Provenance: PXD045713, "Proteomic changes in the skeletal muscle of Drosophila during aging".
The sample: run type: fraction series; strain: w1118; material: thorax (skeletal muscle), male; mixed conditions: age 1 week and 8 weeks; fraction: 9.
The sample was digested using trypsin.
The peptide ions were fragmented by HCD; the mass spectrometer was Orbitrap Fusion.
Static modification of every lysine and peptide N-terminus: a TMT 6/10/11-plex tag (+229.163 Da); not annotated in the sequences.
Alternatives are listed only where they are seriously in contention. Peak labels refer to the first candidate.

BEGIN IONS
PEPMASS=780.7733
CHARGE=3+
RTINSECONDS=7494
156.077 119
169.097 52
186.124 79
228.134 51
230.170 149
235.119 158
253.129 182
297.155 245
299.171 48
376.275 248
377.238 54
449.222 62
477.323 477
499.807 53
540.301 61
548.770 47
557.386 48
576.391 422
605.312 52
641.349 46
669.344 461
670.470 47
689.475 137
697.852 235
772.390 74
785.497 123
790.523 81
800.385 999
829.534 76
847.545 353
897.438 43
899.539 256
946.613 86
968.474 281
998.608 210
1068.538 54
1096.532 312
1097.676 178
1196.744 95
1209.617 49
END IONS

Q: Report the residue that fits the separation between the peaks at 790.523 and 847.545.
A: A gap of 57.022 fits glycine (G), residue mass 57.021.

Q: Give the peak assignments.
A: 169.10 internal-PA | 228.13 internal-LN | 230.17 intact tag | 297.16 internal-PAQ | 299.17 internal-LNA | 376.28 y1 | 377.24 b1 | 477.32 y2 | 540.30 b2 | 576.39 y3 | 641.35 a3 | 669.34 b3 | 689.48 y4 | 772.39 a4 | 790.52 y5 | 800.39 b4 | 829.53 y6-H2O | 847.55 y6 | 897.44 b5 | 946.61 y7 | 968.47 b6 | 1068.54 a7 | 1096.53 b7 | 1209.62 b8

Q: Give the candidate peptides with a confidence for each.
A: FYEMPAQLNAVGTLVTK 99%